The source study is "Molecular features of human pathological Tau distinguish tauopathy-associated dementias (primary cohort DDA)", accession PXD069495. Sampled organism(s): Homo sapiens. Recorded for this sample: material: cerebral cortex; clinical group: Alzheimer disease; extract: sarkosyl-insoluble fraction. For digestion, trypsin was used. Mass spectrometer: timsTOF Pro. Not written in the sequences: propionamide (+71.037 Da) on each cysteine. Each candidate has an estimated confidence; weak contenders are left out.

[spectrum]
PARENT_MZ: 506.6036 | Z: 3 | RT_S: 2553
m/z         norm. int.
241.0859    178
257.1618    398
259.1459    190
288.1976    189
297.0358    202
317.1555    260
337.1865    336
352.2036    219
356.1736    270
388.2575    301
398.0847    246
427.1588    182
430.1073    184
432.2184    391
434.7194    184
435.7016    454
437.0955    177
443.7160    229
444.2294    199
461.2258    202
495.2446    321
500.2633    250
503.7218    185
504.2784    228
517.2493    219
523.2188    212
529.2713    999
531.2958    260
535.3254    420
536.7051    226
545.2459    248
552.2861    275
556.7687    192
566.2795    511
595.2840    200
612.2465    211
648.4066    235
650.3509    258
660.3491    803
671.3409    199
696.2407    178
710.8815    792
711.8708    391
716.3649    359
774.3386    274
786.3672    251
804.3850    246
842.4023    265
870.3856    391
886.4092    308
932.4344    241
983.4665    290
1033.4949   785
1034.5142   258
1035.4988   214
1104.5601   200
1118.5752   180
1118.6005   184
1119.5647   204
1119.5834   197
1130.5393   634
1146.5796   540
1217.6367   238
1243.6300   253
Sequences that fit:
  PTQEREELFIQK (prob. 0.99)
Backbone bonds with an ion: 6 of 11 | From protein: Serine/threonine-protein phosphatase 2A 56 kDa regulatory subunit delta isoform (PPP2R5D, Q14738) | Protein positions: 110-121 | Protein's organism: Homo sapiens
Ions assigned: y2-H2O (257.1618), y3 (388.2575), b7++ (435.7016), y4 (535.3254), b9-H2O++ (556.7687), b5-NH3 (595.2840), y5 (648.4066), y10++ (660.3491), y11++ (710.8815), a7 (842.4023), b7 (870.3856), b8 (983.4665), b9 (1130.5393), b10 (1243.6300)